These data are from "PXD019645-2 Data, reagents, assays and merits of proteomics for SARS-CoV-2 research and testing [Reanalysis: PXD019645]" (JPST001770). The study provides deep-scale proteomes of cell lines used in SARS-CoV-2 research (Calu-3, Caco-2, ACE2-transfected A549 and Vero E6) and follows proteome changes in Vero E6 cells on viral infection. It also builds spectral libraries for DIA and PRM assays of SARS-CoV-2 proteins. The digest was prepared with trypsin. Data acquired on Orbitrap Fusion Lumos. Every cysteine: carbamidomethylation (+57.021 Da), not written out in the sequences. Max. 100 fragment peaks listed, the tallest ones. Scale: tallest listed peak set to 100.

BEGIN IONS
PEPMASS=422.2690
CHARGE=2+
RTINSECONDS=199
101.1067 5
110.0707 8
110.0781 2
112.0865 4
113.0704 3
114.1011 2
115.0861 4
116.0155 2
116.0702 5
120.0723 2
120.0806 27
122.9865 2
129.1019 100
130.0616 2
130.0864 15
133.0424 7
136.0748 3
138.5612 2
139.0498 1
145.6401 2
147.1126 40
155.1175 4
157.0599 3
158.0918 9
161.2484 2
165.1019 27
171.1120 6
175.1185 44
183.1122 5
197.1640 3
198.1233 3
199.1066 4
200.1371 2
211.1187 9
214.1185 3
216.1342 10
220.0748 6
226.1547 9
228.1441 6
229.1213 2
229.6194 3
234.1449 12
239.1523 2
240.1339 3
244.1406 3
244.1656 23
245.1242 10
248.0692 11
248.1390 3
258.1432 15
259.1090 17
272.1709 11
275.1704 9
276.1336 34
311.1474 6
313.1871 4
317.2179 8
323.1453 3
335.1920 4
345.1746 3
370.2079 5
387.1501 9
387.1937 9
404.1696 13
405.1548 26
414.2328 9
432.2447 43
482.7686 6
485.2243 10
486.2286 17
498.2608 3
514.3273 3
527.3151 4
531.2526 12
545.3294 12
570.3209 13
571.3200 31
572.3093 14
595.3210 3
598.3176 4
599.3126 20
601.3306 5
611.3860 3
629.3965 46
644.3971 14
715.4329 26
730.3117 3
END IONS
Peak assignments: y1 +K at 147.1126, y2 +S at 234.1449, y3 +T at 335.1920, y4 +P at 432.2447, y5 +L at 545.3294, y6 +V at 644.3971, y7 +A at 715.4329, b2 +KA at 200.1371, y1-H2O at 129.1019, y1-NH3 at 130.0864, y2-H2O at 216.1342, y4-H2O at 414.2328, y5-H2O at 527.3151, b2-NH3 at 183.1122, a1 at 101.1067
Ranking:
  KAVLPTSK 0.99
Formula: C38H70N10O11
Theoretical neutral mass: 842.5226 Da
Mass error: +1.1 ppm
Matched intensity: 32%
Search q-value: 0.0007
Order taken from the database: none